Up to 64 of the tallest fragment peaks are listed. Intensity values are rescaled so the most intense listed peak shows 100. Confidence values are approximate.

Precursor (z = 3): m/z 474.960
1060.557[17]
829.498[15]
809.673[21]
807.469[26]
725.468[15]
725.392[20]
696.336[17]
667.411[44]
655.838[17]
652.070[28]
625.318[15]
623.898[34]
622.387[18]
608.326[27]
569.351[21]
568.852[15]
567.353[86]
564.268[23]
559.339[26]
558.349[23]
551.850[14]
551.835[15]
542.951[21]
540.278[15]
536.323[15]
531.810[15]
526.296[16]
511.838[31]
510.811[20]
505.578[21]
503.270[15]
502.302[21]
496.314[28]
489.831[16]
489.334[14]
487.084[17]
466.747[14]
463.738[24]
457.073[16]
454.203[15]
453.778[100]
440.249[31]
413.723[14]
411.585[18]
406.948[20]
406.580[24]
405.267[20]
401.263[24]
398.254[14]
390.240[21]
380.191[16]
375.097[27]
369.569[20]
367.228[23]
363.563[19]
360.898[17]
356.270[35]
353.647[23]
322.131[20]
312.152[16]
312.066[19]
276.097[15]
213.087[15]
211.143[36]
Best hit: VKKPDVKPIQITG (prob. 0.70)
Precursor neutral mass: 1421.858 Da
Ion assignments: 567.35 (b10^2+), 667.41 (b6), 211.14 (b2-17), 356.27 (b3), 623.90 (b11^2+), 558.35 (b10-18^2+), 398.25 (b7^2+)

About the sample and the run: The study examines how germination, homogenisation of sprouts and co-incubation of homogenates from different species enhance proteolysis of seed proteins. Peptides released from chickpea, lentil, mung bean and broccoli were profiled in soaked seeds, sprouted seeds, and homogenised sprouts incubated alone or mixed with other species. Instrument: timsTOF Pro.